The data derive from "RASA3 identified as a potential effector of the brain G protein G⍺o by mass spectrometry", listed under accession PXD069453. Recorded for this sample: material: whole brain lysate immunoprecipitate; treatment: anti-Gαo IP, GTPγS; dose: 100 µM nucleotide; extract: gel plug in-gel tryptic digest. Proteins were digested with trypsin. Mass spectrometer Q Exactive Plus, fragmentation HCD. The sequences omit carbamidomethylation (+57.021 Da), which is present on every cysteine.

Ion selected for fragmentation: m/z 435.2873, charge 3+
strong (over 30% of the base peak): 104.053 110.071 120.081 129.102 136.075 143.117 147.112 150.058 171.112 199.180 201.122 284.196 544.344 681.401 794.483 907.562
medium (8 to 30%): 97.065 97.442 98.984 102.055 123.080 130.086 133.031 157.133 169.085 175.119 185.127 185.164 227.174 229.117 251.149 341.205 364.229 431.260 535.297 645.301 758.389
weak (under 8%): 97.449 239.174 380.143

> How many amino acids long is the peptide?
12 amino acid residues.

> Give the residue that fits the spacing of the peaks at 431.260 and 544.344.
The observed gap, 113.084, agrees with the residue mass of leucine or isoleucine (L/I), 113.084.

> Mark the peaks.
{"y1": 147.112, "y4": 431.260, "y5": 544.344, "y6": 681.401, "y6++": 341.205, "y7": 794.483, "y8": 907.562, "b2": 227.174, "y1-H2O": 129.102, "y1-NH3": 130.086, "a2": 199.180, "int. LAV": 284.196, "immonium H": 110.071}

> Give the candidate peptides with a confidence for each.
{"ILAVILHLGNLK": "firm"}

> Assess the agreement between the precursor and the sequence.
m/z calculated: 435.2869. Resulting error: +1.0 ppm.

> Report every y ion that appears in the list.
y1, y4, y5, y6, y7 and y8.

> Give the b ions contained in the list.
b2.